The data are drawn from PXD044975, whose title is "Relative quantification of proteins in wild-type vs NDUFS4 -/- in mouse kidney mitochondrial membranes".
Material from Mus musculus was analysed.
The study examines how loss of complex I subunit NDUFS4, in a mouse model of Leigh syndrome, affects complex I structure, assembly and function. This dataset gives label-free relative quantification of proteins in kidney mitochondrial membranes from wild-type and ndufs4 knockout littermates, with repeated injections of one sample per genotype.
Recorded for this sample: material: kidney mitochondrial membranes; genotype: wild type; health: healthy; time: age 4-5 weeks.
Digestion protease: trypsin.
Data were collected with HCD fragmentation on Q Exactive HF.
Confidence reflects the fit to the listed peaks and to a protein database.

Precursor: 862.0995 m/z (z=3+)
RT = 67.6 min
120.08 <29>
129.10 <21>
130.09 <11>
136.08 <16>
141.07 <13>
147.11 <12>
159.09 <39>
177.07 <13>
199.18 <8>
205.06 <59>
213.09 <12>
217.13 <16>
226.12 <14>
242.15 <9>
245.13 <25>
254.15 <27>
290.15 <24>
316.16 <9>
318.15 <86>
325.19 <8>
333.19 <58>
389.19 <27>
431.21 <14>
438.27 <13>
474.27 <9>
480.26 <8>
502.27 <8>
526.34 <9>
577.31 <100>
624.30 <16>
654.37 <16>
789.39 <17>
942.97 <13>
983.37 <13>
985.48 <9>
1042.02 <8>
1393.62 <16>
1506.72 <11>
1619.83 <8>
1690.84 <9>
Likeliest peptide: M(ox)GLALISGYNLFRDEVPDPFWK
Probability correct: 90%
Modified residues: oxidation on M1 | Molecular formula: C121H178N28O33S | Monoisotopic mass: 2583.2832 Da | Error: -2.5 ppm | Intensity explained: 84% | Cleavages seen: 10 of 21 | Precursor neutral mass: 2583.277 Da
Peak labels: imm F (120.08), y1-H2O (129.10), y1-NH3 (130.09), imm Y (136.08), b2-CH4SO (141.07), y1 (147.11), imm W (159.09), a2 (177.07), b2 (205.06), internal PD (213.09), internal PF-CO (217.13), internal GLA (242.15), internal PF (245.13), b3-CH4SO (254.15), a3 (290.15), y2-NH3 (316.16), b3 (318.15), b4-CH4SO (325.19), y2 (333.19), b4 (389.19), internal PFW (431.21), b5-CH4SO (438.27), a5 (474.27), y3 (480.26), b5 (502.27), y4 (577.31), y6 (789.39), y16(2+) (985.48), y17(2+) (1042.02)